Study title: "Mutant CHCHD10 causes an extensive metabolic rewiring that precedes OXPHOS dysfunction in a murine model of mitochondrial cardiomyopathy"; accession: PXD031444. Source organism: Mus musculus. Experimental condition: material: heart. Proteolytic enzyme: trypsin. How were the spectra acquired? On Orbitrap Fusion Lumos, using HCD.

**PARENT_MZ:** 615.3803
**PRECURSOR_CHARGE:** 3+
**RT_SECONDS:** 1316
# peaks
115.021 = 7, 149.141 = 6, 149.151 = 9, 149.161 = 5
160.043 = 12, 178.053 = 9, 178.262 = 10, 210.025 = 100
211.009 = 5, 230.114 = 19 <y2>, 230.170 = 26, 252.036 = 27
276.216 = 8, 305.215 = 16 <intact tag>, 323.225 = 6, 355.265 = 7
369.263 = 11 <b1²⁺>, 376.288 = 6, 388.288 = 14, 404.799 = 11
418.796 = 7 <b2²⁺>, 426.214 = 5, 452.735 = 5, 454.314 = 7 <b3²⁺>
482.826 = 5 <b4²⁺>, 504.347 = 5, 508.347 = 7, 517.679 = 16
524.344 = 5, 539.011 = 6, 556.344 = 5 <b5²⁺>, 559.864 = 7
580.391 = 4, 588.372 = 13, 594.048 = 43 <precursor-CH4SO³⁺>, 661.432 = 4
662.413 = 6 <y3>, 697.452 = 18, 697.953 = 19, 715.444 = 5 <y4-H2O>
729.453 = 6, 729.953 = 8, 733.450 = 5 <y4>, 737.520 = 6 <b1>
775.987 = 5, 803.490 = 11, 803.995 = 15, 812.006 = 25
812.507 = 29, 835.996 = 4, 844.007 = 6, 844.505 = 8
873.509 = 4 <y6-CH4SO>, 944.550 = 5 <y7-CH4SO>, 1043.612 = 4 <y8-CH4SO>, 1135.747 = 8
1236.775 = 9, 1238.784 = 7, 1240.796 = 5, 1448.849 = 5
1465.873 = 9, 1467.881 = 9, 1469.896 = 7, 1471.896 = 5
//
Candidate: [TMTpro]-K[TMTpro]VAGM[Oxidation]AK[TMTpro]PN (0.90)
Modified residues: a TMTpro tag on the N-terminus, a TMTpro tag on K1, oxidation on M5 and a TMTpro tag on K7
Mass error: +1.1 ppm
Bond coverage: 7 of 8
From protein: Fatty acid-binding protein, adipocyte (Fabp4, P04117)
Residues: 32-40
Taxon: Mus musculus
Observed mass: 1843.119 Da